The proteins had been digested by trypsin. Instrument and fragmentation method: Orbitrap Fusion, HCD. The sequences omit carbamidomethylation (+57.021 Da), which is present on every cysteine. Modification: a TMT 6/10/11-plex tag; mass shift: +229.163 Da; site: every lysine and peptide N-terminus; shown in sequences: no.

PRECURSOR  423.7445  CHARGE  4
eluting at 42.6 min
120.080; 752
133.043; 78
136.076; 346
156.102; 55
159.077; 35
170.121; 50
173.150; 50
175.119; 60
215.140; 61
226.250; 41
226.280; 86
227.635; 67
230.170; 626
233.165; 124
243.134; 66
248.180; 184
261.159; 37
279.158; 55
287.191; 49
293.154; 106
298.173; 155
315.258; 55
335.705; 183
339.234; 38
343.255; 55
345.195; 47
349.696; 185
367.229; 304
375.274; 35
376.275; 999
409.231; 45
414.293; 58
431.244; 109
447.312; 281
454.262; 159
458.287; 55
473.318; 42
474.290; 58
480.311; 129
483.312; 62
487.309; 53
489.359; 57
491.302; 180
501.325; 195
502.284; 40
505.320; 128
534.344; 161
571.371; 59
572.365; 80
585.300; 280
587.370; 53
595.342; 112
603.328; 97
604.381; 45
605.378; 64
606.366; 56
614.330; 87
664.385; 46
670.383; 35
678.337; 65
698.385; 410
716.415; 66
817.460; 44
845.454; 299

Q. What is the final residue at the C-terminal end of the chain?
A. Lysine, symbol K.

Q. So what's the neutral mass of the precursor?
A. The neutral mass is 1690.949 Da, from (m/z − 1.00728) × 4.

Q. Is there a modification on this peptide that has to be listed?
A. No, nothing to report.

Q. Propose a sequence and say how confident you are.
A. HSMLFIEASAK
ID confidence: 0.99

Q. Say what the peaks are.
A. 120.08: immonium F, 159.08: internal AS, 215.14: internal IE-CO, 227.64: b2 2+, 230.17: tag ion, 233.17: internal LF-CO, 243.13: internal IE, 261.16: internal LF, 293.15: b3 2+, 339.23: a1, 349.70: b4 2+, 367.23: b1, 376.28: y1, 447.31: y2, 454.26: b2, 534.34: y3, 585.30: b3, 587.37: y4-H2O, 605.38: y4, 698.39: b4, 716.42: y5-H2O, 817.46: a5, 845.45: b5

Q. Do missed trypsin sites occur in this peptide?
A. Count: 0.

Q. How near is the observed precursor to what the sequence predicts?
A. With a calculated m/z of 423.7443, the error comes to +0.4 ppm.